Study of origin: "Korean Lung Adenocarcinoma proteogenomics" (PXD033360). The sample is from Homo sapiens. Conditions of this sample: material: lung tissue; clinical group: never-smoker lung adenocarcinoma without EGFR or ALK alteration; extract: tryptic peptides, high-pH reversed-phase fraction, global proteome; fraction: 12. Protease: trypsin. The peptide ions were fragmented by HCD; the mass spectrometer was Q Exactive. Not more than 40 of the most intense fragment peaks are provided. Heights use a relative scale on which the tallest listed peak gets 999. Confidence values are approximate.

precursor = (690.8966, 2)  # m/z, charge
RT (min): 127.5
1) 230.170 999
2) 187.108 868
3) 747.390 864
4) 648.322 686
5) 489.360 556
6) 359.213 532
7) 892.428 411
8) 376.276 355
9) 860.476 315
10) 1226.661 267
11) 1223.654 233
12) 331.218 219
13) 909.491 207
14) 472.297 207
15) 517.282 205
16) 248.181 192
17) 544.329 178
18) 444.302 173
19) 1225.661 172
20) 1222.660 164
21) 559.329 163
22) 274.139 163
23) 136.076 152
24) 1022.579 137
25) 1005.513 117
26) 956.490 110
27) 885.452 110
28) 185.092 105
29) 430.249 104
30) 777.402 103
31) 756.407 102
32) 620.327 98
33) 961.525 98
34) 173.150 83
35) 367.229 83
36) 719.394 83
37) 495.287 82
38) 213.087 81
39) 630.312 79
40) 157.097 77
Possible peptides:
  [TMT6plex]-EISMSDLK[TMT6plex] [0.99]
Modifications: a TMT 6/10/11-plex tag on the N-terminus and a TMT 6/10/11-plex tag on K8; Formula: C54[13C]8H107N11[15N]2O19S; Monoisotopic mass: 1379.7736 Da; Share of listed intensity explained: 42%; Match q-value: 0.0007; From protein: Exocyst complex component 6 (EXOC6, Q8TAG9); Organism: Homo sapiens; Observed mass: 1379.779 Da; Order not shown by the fragments: M4-S5
Assignments: 230.17 = tag ion | 331.22 = a1 | 359.21 = b1 | 376.28 = y1 | 444.30 = a2 | 472.30 = b2 | 489.36 = y2 | 559.33 = b3 | 777.40 = b5 | 892.43 = b6 | 909.49 = y6 | 1005.51 = b7 | 1022.58 = y7